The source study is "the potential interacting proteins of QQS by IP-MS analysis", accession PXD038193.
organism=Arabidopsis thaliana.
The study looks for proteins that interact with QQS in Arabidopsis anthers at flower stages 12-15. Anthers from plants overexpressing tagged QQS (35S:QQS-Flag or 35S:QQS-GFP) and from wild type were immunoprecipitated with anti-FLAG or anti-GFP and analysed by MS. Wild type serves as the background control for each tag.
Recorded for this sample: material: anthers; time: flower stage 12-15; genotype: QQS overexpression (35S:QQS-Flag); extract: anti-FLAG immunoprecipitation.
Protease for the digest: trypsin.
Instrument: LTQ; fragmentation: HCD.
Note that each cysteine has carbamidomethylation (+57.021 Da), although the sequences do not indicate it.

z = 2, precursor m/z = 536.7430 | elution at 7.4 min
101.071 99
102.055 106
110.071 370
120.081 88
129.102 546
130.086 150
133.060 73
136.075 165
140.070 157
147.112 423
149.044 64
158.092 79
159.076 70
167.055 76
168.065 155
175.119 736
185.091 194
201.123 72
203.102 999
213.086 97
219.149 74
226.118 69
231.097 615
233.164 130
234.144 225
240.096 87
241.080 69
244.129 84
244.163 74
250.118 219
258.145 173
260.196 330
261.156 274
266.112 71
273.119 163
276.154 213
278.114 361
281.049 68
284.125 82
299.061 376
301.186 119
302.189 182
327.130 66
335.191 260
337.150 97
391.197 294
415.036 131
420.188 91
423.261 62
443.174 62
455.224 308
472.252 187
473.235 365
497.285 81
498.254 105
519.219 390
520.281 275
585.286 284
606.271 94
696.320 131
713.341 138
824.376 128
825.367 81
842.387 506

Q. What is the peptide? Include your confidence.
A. TEEQSYTSK
Chance of being right: 0.99
Other contenders: n/a

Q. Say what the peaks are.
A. [(203.102, "a2"), (231.097, "b2"), (129.102, "y1-H2O"), (842.387, "y7"), (147.112, "y1"), (585.286, "y5"), (335.191, "y3"), (234.144, "y2"), (136.075, "Y immonium"), (130.086, "y1-NH3"), (713.341, "y6"), (696.320, "y6-NH3"), (824.376, "y7-H2O"), (102.055, "E immonium"), (498.254, "y4"), (101.071, "Q immonium"), (213.086, "b2-H2O"), (825.367, "y7-NH3")]

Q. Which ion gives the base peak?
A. The peak at m/z 203.102 is a2: the first 2 residues (TE), charge 1+, minus CO.

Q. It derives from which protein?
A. Clathrin interactor EPSIN 1 (EPSIN1, Q8VY07), residues 218 to 226; the same sequence is also encoded elsewhere (other genes: 2).

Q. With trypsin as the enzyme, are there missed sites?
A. Missed cleavages: none.